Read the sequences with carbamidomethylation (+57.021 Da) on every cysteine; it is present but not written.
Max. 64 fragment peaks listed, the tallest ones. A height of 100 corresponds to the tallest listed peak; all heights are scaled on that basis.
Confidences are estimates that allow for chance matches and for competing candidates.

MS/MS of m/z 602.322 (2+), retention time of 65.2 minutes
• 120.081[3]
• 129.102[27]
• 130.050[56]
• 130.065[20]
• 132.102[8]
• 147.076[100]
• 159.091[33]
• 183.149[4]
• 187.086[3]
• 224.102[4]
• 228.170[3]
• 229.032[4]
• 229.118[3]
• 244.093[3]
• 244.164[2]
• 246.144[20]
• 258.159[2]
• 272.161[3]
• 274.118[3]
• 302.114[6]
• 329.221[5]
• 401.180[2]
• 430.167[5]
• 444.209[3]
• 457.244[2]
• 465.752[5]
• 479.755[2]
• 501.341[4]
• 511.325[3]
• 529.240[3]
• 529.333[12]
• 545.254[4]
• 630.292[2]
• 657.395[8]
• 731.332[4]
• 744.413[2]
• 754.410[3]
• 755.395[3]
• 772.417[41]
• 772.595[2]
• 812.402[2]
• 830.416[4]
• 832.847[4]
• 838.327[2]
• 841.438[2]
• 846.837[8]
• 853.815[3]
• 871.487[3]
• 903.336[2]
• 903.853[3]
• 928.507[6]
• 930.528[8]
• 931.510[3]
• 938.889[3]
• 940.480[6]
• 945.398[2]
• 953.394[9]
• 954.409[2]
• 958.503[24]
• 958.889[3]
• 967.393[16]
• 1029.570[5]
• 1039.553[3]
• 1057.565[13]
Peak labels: y1 +Q (147.076) | y2 +V (246.144) | b2 +KV (228.170) | b3 +T (329.221) | b5 +SI (529.333) | b6 +Q (657.395) | b7 +D (772.417) | b8 +W (958.503) | b8 2+ (479.755) | b9 +V (1057.565) | y1-NH3 (130.050) | y2-NH3 (229.118) | y4-H2O (529.240) | b5-H2O (511.325) | b7-H2O (754.410) | b7-NH3 (755.395) | b8-H2O (940.480) | b9-H2O (1039.553) | a5 (501.341) | a9 (1029.570) | int(QD) (244.093) | int(DW-CO) (274.118) | int(DW) (302.114) | int(DWV) (401.180) | int(SIQD) (444.209) | imm. W (159.091)
Proposed peptide: KVTSIQDWVQ
Conf.: 99%
Theoretical neutral mass: 1202.6295 Da
Matched intensity: 65%
Backbone bonds with an ion: 7 of 9
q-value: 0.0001
Source protein: Haptoglobin (HP, P00738)
Taxon: Homo sapiens
Neutral mass: 1202.629 Da
Residues the ladder does not order: K1-V2, S4-I5

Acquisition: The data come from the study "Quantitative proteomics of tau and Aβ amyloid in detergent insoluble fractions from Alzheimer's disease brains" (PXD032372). Biological source: Homo sapiens. The protein sample was treated with Lys-N for digestion. The peptide ions were fragmented by HCD; the mass spectrometer was Orbitrap Eclipse.